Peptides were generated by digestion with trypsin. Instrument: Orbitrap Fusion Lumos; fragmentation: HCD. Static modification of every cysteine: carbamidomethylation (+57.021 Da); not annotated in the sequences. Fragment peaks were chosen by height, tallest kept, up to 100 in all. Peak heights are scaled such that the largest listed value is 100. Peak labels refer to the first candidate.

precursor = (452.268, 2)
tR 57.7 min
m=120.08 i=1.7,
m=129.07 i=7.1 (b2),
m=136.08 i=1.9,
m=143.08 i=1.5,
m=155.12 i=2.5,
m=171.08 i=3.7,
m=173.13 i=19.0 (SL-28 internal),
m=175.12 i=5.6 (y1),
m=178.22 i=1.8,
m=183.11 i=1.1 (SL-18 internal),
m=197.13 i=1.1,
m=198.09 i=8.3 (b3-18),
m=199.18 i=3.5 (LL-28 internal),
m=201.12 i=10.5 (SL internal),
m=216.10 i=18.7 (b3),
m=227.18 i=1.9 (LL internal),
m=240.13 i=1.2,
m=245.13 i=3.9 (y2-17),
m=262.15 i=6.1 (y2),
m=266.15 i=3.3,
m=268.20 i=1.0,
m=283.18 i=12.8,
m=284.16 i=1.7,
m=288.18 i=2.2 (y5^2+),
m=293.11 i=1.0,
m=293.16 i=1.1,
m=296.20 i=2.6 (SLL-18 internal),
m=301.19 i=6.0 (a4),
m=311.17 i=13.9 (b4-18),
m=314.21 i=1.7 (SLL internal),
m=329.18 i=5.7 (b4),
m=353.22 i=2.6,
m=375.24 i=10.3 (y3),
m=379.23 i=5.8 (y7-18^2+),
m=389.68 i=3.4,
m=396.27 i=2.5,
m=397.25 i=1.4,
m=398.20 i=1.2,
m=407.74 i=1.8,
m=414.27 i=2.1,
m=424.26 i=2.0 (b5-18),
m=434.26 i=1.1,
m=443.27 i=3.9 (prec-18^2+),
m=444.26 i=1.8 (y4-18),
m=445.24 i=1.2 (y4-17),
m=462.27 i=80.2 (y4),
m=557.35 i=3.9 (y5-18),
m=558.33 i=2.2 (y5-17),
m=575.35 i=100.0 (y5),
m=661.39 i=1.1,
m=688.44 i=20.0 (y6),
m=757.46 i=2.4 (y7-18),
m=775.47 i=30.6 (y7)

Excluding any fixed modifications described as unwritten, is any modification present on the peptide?
No reportable modification.

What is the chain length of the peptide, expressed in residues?
9 residues long.

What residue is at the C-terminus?
Arginine, symbol R.

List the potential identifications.
#1 GASLLSLSR: firm

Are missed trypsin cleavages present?
Missed cleavages: none.